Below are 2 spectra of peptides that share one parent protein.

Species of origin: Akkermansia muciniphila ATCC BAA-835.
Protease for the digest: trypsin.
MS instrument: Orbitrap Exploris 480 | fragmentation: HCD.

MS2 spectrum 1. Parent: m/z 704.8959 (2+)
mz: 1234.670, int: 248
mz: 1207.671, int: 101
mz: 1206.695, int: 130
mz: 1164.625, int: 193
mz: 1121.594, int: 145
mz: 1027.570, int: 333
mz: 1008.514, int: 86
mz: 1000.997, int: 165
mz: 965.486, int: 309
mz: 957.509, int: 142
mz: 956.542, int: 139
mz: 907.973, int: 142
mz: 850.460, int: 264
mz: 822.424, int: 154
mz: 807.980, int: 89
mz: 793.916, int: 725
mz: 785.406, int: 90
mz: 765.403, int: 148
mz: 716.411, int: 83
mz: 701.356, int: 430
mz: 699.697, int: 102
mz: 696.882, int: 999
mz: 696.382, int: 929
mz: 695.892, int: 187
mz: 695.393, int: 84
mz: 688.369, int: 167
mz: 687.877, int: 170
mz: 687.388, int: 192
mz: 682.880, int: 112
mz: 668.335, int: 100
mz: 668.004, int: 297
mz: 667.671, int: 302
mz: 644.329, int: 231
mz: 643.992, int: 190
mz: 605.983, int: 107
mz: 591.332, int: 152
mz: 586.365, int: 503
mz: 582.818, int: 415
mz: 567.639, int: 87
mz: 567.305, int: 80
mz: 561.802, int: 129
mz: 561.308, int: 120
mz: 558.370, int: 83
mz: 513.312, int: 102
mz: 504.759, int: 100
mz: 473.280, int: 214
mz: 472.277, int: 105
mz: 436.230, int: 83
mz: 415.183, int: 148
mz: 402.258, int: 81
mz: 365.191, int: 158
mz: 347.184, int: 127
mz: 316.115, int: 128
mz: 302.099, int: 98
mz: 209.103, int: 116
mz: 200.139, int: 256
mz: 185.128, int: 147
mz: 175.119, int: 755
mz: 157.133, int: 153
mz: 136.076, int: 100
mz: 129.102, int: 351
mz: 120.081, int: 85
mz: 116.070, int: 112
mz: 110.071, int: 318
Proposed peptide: NIHATREWILR
How sure: 99%
Fragment matches:
110.071,immonium H
175.119,y1
200.139,a2
347.184,b3-H2O
365.191,b3
436.230,b4
504.759,b8²⁺
582.818,y9-NH3²⁺
591.332,y9²⁺
695.892,precursor-H2O²⁺
696.382,precursor-NH3²⁺
696.882,precursor-NH3²⁺ iso1
716.411,y5
822.424,b7
956.542,y7-NH3
1008.514,b8
1027.570,y8-NH3
1121.594,b9
1164.625,y9-NH3
1234.670,b10

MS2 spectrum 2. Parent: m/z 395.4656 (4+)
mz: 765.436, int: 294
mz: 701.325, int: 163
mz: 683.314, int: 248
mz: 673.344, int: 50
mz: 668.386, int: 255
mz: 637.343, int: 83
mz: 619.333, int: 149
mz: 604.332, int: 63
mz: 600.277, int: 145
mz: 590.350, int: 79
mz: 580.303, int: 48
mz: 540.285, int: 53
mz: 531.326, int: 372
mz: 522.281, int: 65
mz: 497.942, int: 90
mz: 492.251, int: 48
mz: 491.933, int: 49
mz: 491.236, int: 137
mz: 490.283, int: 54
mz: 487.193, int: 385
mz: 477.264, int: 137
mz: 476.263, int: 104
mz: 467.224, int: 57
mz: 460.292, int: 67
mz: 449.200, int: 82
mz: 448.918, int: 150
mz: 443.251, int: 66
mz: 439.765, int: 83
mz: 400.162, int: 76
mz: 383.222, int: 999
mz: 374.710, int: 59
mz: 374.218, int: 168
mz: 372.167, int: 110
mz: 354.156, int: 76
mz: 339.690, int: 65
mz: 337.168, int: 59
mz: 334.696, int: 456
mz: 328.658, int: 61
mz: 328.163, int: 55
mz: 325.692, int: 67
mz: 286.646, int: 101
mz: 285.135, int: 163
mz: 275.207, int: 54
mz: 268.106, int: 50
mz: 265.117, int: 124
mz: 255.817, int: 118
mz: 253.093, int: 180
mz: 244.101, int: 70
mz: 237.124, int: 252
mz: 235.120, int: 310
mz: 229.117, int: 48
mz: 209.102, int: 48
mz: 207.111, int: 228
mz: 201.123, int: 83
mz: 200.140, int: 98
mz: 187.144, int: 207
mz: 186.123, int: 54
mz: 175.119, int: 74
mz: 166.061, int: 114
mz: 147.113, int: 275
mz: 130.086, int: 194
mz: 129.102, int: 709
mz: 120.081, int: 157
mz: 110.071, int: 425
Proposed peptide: SFHDLTLPHANAKK
How sure: 99%
Fragment matches:
110.071,immonium H
120.081,immonium F
129.102,y1-H2O
130.086,y1-NH3
147.113,y1
200.140,AK internal
201.123,DL-CO internal
207.111,a2
209.102,HA internal
229.117,DL internal
235.120,PH internal
244.101,b4²⁺
253.093,HD internal
255.817,y7³⁺
275.207,y2
285.135,FH internal
334.696,y6²⁺
354.156,b3-H2O
372.167,b3
374.710,y7-NH3²⁺
383.222,y7²⁺
400.162,FHD internal
439.765,y8²⁺
443.251,DLTL internal
448.918,y12³⁺
460.292,y4
467.224,HDLT internal
487.193,b4
490.283,y9²⁺
491.236,PHANA internal
497.942,y13³⁺
531.326,y5
600.277,b5
619.333,PHANAK internal
668.386,y6
683.314,b6-H2O
701.325,b6
765.436,y7

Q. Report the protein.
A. Phosphomethylpyrimidine synthase (thiC, B2UN46).

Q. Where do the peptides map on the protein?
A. NIHATREWILR (279-289), SFHDLTLPHANAKK (568-581).

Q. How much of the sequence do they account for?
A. 25 of its 607 residues (4%).